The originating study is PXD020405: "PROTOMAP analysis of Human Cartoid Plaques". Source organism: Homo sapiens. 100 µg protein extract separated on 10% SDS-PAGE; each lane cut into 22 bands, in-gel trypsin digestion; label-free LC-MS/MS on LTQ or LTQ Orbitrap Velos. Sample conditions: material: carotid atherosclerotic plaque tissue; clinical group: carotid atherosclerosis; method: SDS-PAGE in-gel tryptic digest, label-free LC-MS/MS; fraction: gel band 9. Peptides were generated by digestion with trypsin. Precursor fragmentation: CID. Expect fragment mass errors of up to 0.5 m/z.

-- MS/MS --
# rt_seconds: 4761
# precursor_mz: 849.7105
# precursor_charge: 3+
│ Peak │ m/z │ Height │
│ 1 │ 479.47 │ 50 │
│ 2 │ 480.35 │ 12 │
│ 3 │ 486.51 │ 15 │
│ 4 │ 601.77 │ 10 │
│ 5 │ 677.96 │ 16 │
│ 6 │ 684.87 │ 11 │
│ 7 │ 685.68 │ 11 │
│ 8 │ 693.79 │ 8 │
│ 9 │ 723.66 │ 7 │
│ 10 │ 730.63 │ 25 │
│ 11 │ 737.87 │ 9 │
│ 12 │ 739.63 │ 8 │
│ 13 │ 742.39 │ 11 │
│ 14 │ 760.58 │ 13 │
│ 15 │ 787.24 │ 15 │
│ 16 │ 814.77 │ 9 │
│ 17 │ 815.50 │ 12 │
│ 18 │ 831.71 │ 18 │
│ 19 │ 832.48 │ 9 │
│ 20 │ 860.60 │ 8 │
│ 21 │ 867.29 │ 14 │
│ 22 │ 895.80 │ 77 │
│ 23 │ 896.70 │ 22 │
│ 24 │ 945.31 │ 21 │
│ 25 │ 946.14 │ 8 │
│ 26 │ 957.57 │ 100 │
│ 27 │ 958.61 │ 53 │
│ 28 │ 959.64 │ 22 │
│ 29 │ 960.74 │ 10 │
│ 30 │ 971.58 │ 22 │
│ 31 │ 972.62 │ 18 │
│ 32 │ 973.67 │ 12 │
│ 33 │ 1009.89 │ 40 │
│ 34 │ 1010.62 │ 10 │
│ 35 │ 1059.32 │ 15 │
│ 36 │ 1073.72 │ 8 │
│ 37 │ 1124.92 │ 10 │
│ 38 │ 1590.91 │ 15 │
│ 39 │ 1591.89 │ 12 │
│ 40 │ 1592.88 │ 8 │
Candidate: RGEQC(cam)VDIDEC(pam)TIPPYC(cam)HQR (confidence 0.40); else other (confidence 0.60)
Neutral mass: 2546.110 Da
Matched peaks:
479.47,y7²⁺
601.77,b10²⁺
730.63,b6 or b12-H2O²⁺
737.87,y11²⁺
739.63,b12²⁺
860.60,y6
957.57,y7
1073.72,b9
1590.91,b13
1591.89,b13+i